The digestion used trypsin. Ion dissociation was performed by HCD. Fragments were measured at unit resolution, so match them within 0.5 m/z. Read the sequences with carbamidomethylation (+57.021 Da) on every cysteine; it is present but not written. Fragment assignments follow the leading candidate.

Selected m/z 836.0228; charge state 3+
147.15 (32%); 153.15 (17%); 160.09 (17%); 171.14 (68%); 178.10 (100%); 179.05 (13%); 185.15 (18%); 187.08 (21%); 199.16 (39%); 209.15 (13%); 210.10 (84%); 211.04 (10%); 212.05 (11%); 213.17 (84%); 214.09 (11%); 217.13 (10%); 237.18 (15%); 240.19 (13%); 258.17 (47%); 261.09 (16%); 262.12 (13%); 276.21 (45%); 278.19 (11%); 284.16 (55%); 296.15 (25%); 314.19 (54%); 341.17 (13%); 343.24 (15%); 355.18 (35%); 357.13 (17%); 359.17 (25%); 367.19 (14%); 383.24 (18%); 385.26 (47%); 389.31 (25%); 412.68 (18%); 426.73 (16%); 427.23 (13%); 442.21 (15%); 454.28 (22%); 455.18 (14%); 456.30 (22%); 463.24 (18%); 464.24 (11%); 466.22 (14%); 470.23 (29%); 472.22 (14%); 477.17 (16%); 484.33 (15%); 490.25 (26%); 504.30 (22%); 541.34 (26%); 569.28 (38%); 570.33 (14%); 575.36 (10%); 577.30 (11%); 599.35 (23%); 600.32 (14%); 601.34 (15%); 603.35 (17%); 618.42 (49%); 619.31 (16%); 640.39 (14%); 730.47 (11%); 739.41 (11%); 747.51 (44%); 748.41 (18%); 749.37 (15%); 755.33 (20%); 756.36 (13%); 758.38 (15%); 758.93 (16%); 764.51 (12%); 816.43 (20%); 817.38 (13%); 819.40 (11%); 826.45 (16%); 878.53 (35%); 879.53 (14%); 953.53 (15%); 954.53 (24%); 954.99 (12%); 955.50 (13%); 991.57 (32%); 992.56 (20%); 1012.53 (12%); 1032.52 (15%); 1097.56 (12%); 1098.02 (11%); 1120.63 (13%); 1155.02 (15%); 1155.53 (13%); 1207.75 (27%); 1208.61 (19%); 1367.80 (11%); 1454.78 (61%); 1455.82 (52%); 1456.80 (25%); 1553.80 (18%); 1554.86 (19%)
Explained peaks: 147.15 y1, 276.21 y2, 389.31 y3, 504.30 y4, 618.42 y5, 747.51 y6, 878.53 y7, 991.57 y8, 1120.63 y9, 1207.75 y10, 1367.80 y11, 1454.78 y12, 1553.80 y13, 954.53 y16 2+, 199.16 b2, 314.19 b3, 385.26 b4, 484.33 b5, 599.35 b6, 816.43 b8, 953.53 b9, 758.38 b14 2+, 601.34 y5-NH3, 171.14 a2, 456.30 a5, 619.31 y5 13C, 748.41 y6 13C, 817.38 b8 13C, 879.53 y7 13C, 992.56 y8 13C, 1208.61 y10 13C, 1455.82 y12 13C, 1554.86 y13 13C
Peptide candidates:
* TPDAVDGCHVSCSELMENDIEK: almost certain
Mods: only the fixed ones
Theoretical neutral mass: 2505.0458 Da
Matched intensity: 41%
Cleavages seen: 19 of 21